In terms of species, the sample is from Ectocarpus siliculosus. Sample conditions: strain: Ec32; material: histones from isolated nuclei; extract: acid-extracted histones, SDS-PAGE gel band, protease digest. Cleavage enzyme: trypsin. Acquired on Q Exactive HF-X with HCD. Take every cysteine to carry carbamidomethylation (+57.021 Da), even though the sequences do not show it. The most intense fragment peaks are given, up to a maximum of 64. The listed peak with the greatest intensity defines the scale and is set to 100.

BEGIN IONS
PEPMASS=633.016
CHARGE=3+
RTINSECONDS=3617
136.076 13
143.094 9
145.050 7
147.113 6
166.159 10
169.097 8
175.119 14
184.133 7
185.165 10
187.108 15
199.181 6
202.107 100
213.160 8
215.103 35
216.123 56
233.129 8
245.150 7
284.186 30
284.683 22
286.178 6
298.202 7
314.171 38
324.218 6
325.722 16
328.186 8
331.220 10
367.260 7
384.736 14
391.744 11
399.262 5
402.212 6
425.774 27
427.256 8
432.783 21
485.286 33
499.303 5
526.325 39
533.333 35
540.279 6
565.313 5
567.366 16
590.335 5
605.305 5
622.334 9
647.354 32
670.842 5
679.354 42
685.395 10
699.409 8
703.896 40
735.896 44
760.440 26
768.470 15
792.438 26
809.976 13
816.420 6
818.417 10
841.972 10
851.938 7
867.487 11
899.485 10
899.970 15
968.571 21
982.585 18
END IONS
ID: VDVLINNAGIM[Oxidation]AIPERR
P(correct): 99%
Competing matches: -
PTMs: oxidation on M11; Cleavages seen: 9 of 16; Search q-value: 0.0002; From protein: Short-chain dehydrogenase (Esi_0052_0193, D8LPM3); Protein positions: 115-131; Organism: Ectocarpus siliculosus; Measured neutral mass: 1896.026 Da; Order not fixed by the main ion series: A8-E15
Marked peaks: 175.12 is y_1, 331.22 is y_2, 565.31 is y_10^2, 622.33 is y_11^2, 679.35 is y_12^2, 735.90 is y_13^2, 792.44 is y_14^2, 841.97 is y_15^2, 899.49 is y_16^2, 215.10 is b_2, 314.17 is b_3, 427.26 is b_4, 590.34 is y_11-CH4SO^2, 647.35 is y_12-CH4SO^2, 670.84 is y_12-NH3^2, 703.90 is y_13-CH4SO^2, 760.44 is y_14-CH4SO^2, 809.98 is y_15-CH4SO^2, 867.49 is y_16-CH4SO^2, 187.11 is a_2, 286.18 is a_3, 399.26 is a_4, 328.19 is internal DVL